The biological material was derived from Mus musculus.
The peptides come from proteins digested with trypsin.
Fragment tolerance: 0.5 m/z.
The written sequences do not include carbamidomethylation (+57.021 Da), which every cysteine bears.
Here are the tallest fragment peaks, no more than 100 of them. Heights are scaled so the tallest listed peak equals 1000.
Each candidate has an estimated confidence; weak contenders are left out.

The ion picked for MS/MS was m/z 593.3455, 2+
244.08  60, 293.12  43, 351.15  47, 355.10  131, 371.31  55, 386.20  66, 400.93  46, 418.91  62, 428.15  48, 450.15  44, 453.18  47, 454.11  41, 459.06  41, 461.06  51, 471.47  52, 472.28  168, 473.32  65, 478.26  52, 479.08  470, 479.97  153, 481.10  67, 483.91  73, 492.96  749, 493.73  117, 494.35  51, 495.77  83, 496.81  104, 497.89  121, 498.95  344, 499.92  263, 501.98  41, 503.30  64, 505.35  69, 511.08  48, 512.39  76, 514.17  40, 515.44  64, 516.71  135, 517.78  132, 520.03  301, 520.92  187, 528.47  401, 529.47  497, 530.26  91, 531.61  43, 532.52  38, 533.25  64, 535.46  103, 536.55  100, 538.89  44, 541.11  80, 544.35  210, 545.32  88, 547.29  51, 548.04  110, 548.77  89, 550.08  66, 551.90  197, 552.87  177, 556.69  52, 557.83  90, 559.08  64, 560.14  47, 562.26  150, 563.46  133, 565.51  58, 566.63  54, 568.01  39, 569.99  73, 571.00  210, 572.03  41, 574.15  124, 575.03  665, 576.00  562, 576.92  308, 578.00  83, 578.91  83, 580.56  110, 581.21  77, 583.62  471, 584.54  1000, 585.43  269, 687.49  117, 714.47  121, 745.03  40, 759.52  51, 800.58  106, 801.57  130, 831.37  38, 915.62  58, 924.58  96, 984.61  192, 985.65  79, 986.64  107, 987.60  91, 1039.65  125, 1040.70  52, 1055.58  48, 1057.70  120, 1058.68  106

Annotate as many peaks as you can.
472.28 -> y4; 687.49 -> y6 +SK; 800.58 -> y7 +L; 915.62 -> y8 +D; 986.64 -> y9 +A; 1057.70 -> y10 +A; 529.47 -> y10^2; 386.20 -> b4; 714.47 -> b7 +LSK; 924.58 -> b9 +PI; 1039.65 -> b10 +D; 244.08 -> y2-H2O; 584.54 -> p-H2O^2; 473.32 -> y4+i

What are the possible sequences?
KAADLSKPIDK
Estimated probability: 99%

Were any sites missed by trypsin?
1 skipped, after K1.